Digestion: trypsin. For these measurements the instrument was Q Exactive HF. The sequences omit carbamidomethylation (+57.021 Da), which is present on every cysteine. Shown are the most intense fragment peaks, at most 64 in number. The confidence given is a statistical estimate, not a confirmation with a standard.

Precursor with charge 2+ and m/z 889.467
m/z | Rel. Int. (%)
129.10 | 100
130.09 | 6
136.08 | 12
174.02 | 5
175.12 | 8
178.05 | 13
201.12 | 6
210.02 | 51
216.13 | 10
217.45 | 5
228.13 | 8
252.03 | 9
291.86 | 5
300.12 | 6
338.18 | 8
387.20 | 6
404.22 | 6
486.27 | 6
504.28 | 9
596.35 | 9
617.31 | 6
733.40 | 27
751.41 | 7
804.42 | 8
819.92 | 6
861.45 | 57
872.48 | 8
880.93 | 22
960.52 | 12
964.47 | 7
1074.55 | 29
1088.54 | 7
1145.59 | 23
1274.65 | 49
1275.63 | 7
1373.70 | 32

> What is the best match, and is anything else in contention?
EFKVEANVGAPQVAYR
Est. probability: 0.99

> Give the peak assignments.
imm Y = 136.08, y1 = 175.12, int. QV = 228.13, y2 = 338.18, b3-18 = 387.20, b4-18 = 486.27, b4 = 504.28, y6 = 733.40, y14^2 = 751.41, y7 = 804.42, y8 = 861.45, parent-17^2 = 880.93, y9 = 960.52, y10 = 1074.55, y11 = 1145.59, y12 = 1274.65, y13 = 1373.70

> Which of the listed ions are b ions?
b4.

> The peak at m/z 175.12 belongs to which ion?
m/z 175.12: y1, the last residue (R), charge 1+.

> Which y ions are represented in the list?
y1, y2, y6, y7, y8, y9, y10, y11, y12, y13 and y14.